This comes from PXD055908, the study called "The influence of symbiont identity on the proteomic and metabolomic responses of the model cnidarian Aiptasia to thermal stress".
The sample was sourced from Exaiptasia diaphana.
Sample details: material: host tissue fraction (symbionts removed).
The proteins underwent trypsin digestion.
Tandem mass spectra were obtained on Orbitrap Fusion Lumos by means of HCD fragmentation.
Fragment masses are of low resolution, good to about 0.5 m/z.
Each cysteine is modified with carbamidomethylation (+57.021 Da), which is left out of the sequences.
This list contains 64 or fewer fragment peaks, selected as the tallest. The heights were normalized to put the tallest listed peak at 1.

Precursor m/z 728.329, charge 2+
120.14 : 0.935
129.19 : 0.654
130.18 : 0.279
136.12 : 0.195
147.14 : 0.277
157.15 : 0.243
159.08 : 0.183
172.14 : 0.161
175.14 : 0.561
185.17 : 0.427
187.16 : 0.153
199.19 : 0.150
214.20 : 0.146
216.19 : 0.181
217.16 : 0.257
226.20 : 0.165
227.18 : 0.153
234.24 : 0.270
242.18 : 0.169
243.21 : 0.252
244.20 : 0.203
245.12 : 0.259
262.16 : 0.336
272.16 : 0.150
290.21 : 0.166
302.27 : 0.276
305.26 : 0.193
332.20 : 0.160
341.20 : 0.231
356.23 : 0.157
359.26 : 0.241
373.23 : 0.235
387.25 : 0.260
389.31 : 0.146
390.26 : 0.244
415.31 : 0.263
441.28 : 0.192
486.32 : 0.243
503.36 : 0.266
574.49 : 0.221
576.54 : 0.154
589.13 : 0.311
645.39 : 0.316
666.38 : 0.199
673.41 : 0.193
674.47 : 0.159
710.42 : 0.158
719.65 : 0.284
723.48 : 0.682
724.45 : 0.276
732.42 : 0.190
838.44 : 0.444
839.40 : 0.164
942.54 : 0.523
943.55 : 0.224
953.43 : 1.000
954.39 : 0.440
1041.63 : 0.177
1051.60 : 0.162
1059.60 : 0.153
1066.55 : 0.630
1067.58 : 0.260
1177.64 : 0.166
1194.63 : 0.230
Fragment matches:
* 175.14 = y1
* 290.21 = y2
* 389.31 = y3
* 666.38 = y5
* 723.48 = y6
* 838.44 = y7
* 953.43 = y8
* 1066.55 = y9
* 1194.63 = y10
* 262.16 = b2
* 390.26 = b3
* 157.15 = y1-H2O
* 272.16 = y2-H2O
* 245.12 = b2-NH3
* 373.23 = b3-NH3
* 234.24 = a2
* 486.32 = b4-NH3 or y4-NH3
* 503.36 = y4 or b4
* 719.65 = precursor-H2O^2
* 136.12 = immonium Y
* 724.45 = y6 13C
* 839.40 = y7 13C
* 954.39 = y8 13C
Rank 1: FNQLDDGYNVDR
Match confidence: secure, 99%
Close rivals: none
PTMs: none
Monoisotopic mass: 1454.6426 Da
Explained intensity: 43%
From protein: Nudix hydrolase domain-containing protein (A0A913WSM5)
Order not shown by the fragments: F1-N2, Y8-N9